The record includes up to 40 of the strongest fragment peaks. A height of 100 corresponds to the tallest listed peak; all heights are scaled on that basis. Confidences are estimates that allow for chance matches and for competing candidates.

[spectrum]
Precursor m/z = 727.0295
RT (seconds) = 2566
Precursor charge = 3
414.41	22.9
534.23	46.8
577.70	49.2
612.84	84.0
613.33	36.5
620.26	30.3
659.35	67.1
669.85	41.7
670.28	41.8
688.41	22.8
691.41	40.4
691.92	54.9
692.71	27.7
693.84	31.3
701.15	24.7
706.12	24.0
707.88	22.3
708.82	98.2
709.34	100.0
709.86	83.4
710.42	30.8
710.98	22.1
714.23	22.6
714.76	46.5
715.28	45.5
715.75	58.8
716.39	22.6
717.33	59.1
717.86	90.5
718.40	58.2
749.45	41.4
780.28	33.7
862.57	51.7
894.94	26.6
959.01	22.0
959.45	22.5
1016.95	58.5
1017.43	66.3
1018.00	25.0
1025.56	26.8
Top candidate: TNEKHSEVAASYIETQMIK (confidence 0.90)
Mass error: +1.8 ppm | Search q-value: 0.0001 | Order taken from the database: T1-A10, T15-Q16, M17-I18
Peak identities:
659.35  b12²⁺
1017.43  b18²⁺
715.75  b13²⁺
862.57  y7
577.70  b11²⁺
534.23  b10²⁺
749.45  y6
780.28  b14²⁺
620.26  y5
1025.56  y8
894.94  b16²⁺

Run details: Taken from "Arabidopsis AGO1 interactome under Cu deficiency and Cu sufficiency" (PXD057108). Organism of origin: Arabidopsis thaliana. Seedlings grown 12 days on Cu-sufficient or Cu-deficient plates; TST-AGO1 complexes purified on Strep-Tactin XT; short SDS-PAGE, in-gel trypsin digestion, C18 desalting; nanoLC C18 60 min gradient, Orbitrap Fusion positive DDA Top50 with CID ion-trap MS/MS. Experimental condition: strain: Col-0; material: seedlings; time: 12 days growth; extract: Strep-Tactin affinity purification of TST-AGO1 complexes. Proteins were proteolysed with trypsin. Mass spectrometer Orbitrap Fusion, fragmentation CID. MS2 resolution: low (0.5 m/z tolerance).